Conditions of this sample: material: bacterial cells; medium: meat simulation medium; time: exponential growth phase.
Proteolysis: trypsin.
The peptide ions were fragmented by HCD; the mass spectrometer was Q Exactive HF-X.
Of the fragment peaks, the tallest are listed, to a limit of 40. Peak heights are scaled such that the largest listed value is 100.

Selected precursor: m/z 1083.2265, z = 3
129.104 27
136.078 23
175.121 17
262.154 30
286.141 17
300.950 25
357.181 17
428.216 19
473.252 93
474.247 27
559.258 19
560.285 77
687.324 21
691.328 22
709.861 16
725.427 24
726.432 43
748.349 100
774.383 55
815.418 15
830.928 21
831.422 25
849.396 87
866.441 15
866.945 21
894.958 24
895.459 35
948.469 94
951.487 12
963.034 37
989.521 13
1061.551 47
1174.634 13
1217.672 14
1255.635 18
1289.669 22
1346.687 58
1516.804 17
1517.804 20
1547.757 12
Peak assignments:
175.121: y1
262.154: y2
473.252: y4
560.285: y5
691.328: y6
748.349: y7
849.396: y8
948.469: y9
1061.551: y10
1174.634: y11
1289.669: y12
1346.687: y13
1516.804: y15
286.141: b3
357.181: b4
428.216: b5
559.258: b6
687.324: b8
815.418: b9
1255.635: b13
709.861: b14 2+
1547.757: b15
774.383: b15 2+
830.928: b16 2+
866.441: b17 2+
894.958: b18 2+
951.487: b19 2+
136.078: Y immonium
866.945: b17 2+ iso1
895.459: b18 2+ iso1
1517.804: y15 iso1
First choice: DLGAAMGAKPETLYELAGIGDLIVTGMSPNSR, probability 0.99
Chemical formula: C140H231N37O47S2
Mass error: +9.6 ppm
Matched intensity: 82%
Cleavages seen: 24 of 31
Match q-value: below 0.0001
Observed mass: 3246.658 Da
Residues whose order the peaks leave open: D1-G3, G7-A8, P10-L13, P29-N30